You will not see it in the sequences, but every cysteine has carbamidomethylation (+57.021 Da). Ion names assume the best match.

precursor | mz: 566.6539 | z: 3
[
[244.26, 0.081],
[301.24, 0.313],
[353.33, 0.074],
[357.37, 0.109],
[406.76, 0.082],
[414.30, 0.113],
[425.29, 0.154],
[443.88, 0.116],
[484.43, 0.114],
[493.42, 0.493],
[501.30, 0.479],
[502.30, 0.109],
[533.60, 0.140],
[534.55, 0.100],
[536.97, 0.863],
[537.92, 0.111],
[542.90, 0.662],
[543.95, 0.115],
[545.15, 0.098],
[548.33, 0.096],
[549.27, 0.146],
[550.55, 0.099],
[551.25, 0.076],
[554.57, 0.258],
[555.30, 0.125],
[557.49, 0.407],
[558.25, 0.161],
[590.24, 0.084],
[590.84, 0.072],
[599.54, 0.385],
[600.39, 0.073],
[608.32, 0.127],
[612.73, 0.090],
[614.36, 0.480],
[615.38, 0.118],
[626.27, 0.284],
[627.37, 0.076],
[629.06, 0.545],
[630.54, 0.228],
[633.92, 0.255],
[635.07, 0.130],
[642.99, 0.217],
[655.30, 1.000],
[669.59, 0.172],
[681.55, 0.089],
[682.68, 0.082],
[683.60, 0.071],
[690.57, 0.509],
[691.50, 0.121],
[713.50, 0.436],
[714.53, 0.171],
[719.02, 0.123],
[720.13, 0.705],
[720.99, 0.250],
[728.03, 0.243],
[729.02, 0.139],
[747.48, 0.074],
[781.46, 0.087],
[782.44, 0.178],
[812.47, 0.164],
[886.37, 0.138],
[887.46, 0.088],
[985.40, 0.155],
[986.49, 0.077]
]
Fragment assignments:
244.26 y2
301.24 y3
414.30 y4
501.30 y5
614.36 y6
713.50 y7
357.37 y7++
812.47 y8
406.76 y8++
536.97 y10++
629.06 y12++
626.27 b6
886.37 b8
443.88 b8++
985.40 b9
493.42 b9++
542.90 b10++
599.54 b11++
642.99 b12++
728.03 b14++
608.32 b6-H2O
484.43 b9-H2O++
633.92 b12-H2O++
690.57 b13-H2O++
719.02 b14-H2O++
502.30 y5 isotope
615.38 y6 isotope
627.37 b6 isotope
714.53 y7 isotope
887.46 b8 isotope
986.49 b9 isotope
What it could be:
- QIAEPSPYVVLSLGPK: 99%
Formula: C79H128N18O23 | Theoretical neutral mass: 1696.9400 Da | Share of listed intensity explained: 58% | Backbone bonds with an ion: 9 of 15 | Measured neutral mass: 1696.940 Da

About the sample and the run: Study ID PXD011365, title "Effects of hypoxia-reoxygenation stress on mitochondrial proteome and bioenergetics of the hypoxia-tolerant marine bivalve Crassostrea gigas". The specimen is from Magallana gigas. Peptides were generated by digestion with trypsin. Fragment m/z values are accurate only to about 0.5.